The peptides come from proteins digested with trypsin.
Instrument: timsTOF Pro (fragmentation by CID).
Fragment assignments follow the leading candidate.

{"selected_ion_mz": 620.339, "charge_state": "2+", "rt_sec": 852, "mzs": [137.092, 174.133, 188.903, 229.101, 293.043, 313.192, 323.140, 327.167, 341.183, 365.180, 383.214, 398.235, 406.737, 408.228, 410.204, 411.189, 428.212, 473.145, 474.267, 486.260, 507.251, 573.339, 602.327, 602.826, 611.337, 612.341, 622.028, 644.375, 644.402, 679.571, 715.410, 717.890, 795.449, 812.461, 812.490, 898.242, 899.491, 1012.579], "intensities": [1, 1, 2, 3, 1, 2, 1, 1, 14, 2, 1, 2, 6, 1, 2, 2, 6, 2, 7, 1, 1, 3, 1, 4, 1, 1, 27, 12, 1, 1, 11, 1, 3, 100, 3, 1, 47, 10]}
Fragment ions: 474.267: y4; 573.339: y5 +V; 644.375: y6 +A; 715.410: y7 +A; 812.461: y8 +P; 406.737: y8²⁺; 899.491: y9 +S; 1012.579: y10 +L; 341.183: b3 +[Formyl]-AQL; 428.212: b4 +S; 795.449: y8-NH3; 410.204: b4-H2O; 411.189: b4-NH3; 507.251: b5-H2O; 313.192: a3; 611.337: prec-H2O²⁺; 327.167: internal SPAA
Top candidate: [Formyl]-AQLSPAAVEIGR
Estimated probability: 90%
Could also be: none in contention
Molecular formula: C53H90N16O18
Theoretical neutral mass: 1238.6619 Da
Intensity explained: 79%
Bond coverage: 7 of 11
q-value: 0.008
Measured neutral mass: 1238.663 Da